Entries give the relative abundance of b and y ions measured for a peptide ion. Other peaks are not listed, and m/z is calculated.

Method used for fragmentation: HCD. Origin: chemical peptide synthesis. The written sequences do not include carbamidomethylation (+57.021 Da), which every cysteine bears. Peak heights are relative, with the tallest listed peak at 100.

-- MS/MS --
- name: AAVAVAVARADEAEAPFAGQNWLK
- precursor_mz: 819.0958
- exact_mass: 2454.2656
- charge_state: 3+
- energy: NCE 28
143.081; 4% b2
147.113; 8% y1
242.150; 31% b3
260.197; 6% y2
313.187; 36% b4
412.255; 19% b5
446.276; 4% y3
482.256; 3% y8 2+
483.293; 17% b6
530.782; 62% y9 2+
560.319; 6% y4
562.807; 11% b12 2+
566.301; 9% y10 2+
582.361; 5% b7
598.325; 6% b13 2+
662.846; 7% b14 2+
698.365; 4% b15 2+
745.399; 30% y6
809.499; 7% b9
816.436; 26% y7
820.426; 3% b17 2+
880.536; 3% b10
901.945; 4% y16 2+
937.463; 7% y17 2+
948.484; 3% b20 2+
963.505; 19% y8
986.997; 13% y18 2+
995.563; 9% b11
1022.516; 29% y19 2+
1060.557; 100% y9
1072.050; 20% y20 2+
1098.545; 3% b22 2+
1107.569; 18% y21 2+
1124.606; 11% b12
1131.595; 14% y10
1157.103; 4% y22 2+
1195.643; 9% b13
1260.637; 4% y11
1324.686; 23% b14
1395.723; 44% b15
1460.717; 2% y13

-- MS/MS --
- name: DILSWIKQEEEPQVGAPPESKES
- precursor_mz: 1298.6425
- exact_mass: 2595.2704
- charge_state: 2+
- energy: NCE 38
229.118; 18% b2
342.202; 15% b3
363.187; 4% y3
429.234; 12% b4
450.219; 7% y4
615.314; 4% b5
676.315; 13% y6
686.343; 2% b11 2+
728.398; 2% b6
773.368; 100% y7
844.405; 3% y8
901.426; 5% y9
984.551; 4% b8
1113.594; 1% b9
1225.606; 5% y12
1242.636; 1% b10
1371.679; 1% b11

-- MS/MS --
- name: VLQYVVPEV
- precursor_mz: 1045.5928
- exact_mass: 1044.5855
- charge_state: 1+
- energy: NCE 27
213.160; 3% b2
341.218; 25% b3
344.182; 23% y3
443.250; 14% y4
504.282; 38% b4
603.350; 100% b5
702.419; 55% b6
799.471; 2% b7
928.514; 1% b8

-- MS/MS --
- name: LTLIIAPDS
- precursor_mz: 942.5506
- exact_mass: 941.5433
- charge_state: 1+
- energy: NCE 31
215.139; 22% b2
221.077; 4% y2
318.130; 94% y3
328.223; 73% b3
389.167; 44% y4
441.307; 100% b4
502.251; 4% y5
554.391; 19% b5
625.428; 14% b6

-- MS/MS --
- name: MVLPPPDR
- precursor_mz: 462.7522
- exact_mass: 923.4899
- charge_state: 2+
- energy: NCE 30
175.119; 14% y1
231.116; 55% b2
242.629; 14% y4 2+
291.156; 57% y5 2+
344.200; 5% b3
347.698; 3% y6 2+
387.199; 8% y3
484.251; 41% y4
581.304; 100% y5
694.388; 29% y6
793.457; 4% y7

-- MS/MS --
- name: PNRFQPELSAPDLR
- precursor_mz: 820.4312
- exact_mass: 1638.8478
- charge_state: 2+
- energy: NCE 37
175.119; 17% y1
212.103; 3% b2
288.203; 100% y2
368.204; 6% b3
435.217; 2% b7 2+
500.283; 3% y4
515.273; 4% b4
571.320; 2% y5
643.331; 5% b5
658.352; 2% y6
771.436; 5% y7
869.426; 6% b7
900.479; 1% y8
982.510; 2% b8
997.531; 16% y9
1069.542; 2% b9
1125.590; 3% y10
1140.580; 4% b10
1272.658; 5% y11
1352.659; 34% b12

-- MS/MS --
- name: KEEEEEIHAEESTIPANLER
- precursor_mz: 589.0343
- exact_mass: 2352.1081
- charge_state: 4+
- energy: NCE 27
175.119; 2% y1
304.162; 1% y2
350.193; 100% y6 2+
406.735; 1% y7 2+
417.246; 3% y3
512.733; 2% b8 2+
531.289; 15% y4
548.251; 2% b9 2+
570.288; 3% y15 3+
602.326; 16% y5
612.773; 6% b10 2+
677.294; 19% b11 2+
699.378; 97% y6
720.810; 11% b12 2+
771.334; 30% b13 2+
774.315; 2% b6
812.462; 1% y7
827.876; 12% b14 2+
887.399; 2% b7
1024.458; 2% b8
1095.495; 1% b9

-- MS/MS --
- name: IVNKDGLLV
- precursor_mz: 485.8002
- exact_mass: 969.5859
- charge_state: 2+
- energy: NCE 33
118.086; 67% y1
213.160; 48% b2
231.170; 43% y2
314.177; 1% b6 2+
327.203; 12% b3
455.298; 8% b4
516.303; 2% y5
570.325; 13% b5
627.346; 45% b6
644.398; 18% y6
740.430; 100% b7
758.441; 87% y7
853.514; 12% b8
857.509; 35% y8

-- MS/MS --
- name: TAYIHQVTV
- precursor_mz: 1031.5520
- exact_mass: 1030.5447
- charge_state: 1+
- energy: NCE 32
173.092; 5% b2
219.134; 3% y2
336.155; 57% b3
446.261; 4% y4
449.239; 13% b4
583.320; 44% y5
586.298; 67% b5
714.357; 100% b6
813.425; 51% b7
859.467; 2% y7
914.473; 11% b8

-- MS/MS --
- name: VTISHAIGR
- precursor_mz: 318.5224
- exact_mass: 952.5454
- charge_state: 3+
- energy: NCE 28
175.119; 8% y1
201.123; 11% b2
232.140; 10% y2
277.164; 81% y5 2+
320.680; 100% y6 2+
345.224; 27% y3
377.222; 25% y7 2+
416.262; 91% y4
427.746; 31% y8 2+
553.320; 29% y5
640.353; 92% y6
753.437; 1% y7